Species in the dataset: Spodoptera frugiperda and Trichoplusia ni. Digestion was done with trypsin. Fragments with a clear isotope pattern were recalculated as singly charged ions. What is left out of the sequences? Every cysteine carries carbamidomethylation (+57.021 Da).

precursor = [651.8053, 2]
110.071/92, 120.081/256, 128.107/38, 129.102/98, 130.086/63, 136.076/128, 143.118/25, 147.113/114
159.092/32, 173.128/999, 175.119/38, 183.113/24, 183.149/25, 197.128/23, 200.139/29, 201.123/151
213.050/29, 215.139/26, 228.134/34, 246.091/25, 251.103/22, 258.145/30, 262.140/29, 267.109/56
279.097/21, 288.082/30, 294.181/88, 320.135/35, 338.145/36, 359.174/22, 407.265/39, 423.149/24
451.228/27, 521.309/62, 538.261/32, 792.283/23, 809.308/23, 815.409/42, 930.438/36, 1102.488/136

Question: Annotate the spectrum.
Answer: imm. F at 120.081; y1-H2O at 129.102; y1-NH3 at 130.086; imm. Y at 136.076; y1 at 147.113; a2 at 173.128; b2-H2O at 183.113; internal NL-CO at 200.139; b2 at 201.123; internal NL at 228.134; internal MN at 246.091; internal DY-CO at 251.103; b3 at 258.145; internal DY at 279.097; internal GDD at 288.082; y2 at 294.181; internal MNL at 359.174; y3 at 407.265; y4 at 521.309; y6 at 815.409; y7 at 930.438; y9 at 1102.488

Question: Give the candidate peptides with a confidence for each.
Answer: SLGDDYMNLFK (0.99)

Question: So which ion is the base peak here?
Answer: For m/z 173.128, the assignment is a2: the first 2 residues (SL), charge 1+, minus CO.

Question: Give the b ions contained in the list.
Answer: b2 and b3.

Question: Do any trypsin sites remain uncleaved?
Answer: Count: 0.